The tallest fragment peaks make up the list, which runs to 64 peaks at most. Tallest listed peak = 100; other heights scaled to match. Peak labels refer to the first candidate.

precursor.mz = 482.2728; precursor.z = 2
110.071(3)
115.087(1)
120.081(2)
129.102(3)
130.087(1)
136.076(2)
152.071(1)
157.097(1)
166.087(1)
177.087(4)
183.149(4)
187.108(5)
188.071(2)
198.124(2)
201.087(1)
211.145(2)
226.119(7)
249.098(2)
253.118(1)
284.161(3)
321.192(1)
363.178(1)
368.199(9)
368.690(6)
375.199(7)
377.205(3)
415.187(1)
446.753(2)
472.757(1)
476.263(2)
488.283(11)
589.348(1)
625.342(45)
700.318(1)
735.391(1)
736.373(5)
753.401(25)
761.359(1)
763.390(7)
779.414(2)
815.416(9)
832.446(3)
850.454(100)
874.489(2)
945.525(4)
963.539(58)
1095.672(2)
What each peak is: 375.199 is y3 +REA, 488.283 is y4 +I, 625.342 is y5 +H, 753.401 is y6 +Q, 377.205 is y6²⁺, 850.454 is y7 +P, 211.145 is b2 +LP, 476.263 is b4 +QH, 589.348 is b5 +I, 874.489 is b7 +RE, 201.087 is y2-H2O, 735.391 is y6-H2O, 736.373 is y6-NH3, 368.199 is y6-H2O²⁺, 368.690 is y6-NH3²⁺, 832.446 is y7-H2O, 321.192 is b3-H2O, 183.149 is a2, 963.539 is parent, 198.124 is int(PQ-CO), 226.119 is int(PQ), 363.178 is int(PQH), 110.071 is imm(H)
Potential peptides: {"LPQHIREA": "99%"}
Modified residues: none
Monoisotopic mass: 962.5298 Da
Share of listed intensity explained: 83%
Cleavages seen: 6 of 7
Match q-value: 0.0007
Protein: Ubiquitin carboxyl-terminal hydrolase 36 (USP36, Q9P275)
Protein positions: 829-836
Organism: Homo sapiens
Observed mass: 962.531 Da
Residues whose order the peaks leave open: R6-E7

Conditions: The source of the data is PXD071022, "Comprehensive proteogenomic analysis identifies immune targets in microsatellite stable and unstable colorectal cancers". Origin (species): Homo sapiens. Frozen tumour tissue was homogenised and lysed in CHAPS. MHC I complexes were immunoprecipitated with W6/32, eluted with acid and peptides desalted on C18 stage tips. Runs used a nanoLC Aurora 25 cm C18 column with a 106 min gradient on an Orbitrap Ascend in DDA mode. Keep in mind that nobody digested this sample with a protease before measuring it. The instrument used was Orbitrap Ascend.